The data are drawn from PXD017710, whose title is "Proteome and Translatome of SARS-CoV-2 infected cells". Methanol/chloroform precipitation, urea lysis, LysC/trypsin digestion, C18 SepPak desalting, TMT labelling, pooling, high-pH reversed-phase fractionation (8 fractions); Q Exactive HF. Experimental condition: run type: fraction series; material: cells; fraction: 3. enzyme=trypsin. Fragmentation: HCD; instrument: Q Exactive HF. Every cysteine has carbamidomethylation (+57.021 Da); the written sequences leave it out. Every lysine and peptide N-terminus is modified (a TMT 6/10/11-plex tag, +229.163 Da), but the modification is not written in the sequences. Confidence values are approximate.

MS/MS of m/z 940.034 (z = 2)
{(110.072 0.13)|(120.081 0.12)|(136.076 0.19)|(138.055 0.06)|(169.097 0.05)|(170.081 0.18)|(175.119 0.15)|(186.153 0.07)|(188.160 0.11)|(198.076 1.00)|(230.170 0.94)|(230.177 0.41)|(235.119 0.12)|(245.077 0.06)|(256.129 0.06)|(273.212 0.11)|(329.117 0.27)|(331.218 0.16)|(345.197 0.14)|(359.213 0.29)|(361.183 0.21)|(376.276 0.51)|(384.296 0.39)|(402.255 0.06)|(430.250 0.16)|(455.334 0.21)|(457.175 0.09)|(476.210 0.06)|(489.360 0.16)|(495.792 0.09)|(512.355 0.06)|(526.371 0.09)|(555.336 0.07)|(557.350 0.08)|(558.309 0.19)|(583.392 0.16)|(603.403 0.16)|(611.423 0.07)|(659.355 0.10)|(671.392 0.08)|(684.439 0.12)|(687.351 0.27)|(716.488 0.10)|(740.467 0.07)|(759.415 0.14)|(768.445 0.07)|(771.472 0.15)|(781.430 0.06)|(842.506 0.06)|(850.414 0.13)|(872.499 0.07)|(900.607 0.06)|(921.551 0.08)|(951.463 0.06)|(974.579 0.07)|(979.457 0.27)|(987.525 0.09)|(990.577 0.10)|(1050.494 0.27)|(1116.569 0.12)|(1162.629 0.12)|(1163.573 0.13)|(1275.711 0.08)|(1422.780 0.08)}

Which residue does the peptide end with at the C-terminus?
K, that is, lysine.

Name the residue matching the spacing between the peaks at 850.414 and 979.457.
The gap comes to 129.043. The residue that fits is glutamate (E), residue mass 129.043.

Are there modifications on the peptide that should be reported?
Yes, as follows: deamidation on Q1.

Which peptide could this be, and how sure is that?
Q(+0.98)AQEYEALLNIK [0.99]

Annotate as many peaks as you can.
136.076: immonium Y | 230.170: cleaved tag | 331.218: a(1) | 359.213: b(1) | 376.276: y(1) | 402.255: a(2) | 430.250: b(2) | 489.360: y(2) | 558.309: b(3) | 603.403: y(3) | 659.355: a(4) | 687.351: b(4) | 716.488: y(4) | 850.414: b(5) | 900.607: y(6) | 951.463: a(6) | 979.457: b(6) | 1050.494: b(7) | 1163.573: b(8)